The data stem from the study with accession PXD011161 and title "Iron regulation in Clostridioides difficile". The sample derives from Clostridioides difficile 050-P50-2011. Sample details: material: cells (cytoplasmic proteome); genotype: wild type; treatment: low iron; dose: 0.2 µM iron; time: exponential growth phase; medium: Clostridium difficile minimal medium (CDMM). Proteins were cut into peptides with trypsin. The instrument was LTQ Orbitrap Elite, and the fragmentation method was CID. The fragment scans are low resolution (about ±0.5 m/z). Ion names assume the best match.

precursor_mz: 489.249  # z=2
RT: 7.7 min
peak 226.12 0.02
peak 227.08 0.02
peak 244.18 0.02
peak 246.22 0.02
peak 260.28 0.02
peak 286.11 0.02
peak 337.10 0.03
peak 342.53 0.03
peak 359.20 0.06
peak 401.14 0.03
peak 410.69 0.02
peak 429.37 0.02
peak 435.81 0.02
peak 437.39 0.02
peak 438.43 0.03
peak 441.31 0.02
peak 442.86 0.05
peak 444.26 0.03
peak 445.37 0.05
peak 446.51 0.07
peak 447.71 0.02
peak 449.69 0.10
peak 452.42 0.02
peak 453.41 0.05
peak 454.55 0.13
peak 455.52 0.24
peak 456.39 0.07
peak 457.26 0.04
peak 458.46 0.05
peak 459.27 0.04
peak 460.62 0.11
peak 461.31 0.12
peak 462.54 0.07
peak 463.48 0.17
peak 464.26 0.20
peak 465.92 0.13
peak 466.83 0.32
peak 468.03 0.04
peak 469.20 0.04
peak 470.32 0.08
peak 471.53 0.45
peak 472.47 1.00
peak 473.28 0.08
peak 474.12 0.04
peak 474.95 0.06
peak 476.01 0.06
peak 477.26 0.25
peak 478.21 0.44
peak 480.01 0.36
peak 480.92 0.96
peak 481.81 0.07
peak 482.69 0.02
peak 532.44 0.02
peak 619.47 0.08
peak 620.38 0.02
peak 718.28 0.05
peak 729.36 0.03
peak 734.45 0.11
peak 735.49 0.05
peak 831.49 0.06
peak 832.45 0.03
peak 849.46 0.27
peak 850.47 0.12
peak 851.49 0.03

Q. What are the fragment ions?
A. 260.28: y2 +IK; 619.47: y6; 734.45: y7 +D; 849.46: y8 +D; 359.20: b3 +KDD; 718.28: b7; 480.01: precursor-H2O(2+); 620.38: y6 isotope; 735.49: y7 isotope; 850.47: y8 isotope

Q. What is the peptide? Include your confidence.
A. KDDSGNTIK, almost certain

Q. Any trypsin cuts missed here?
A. 1 altogether: after K1.

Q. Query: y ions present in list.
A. y2, y6, y7 and y8.

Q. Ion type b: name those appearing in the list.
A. b3 and b7.

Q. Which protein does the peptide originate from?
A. Penicillin-binding protein 1A (ponA, A0AB74QBZ6), residues 721 to 729 (not unique: other genes encoding it, 3).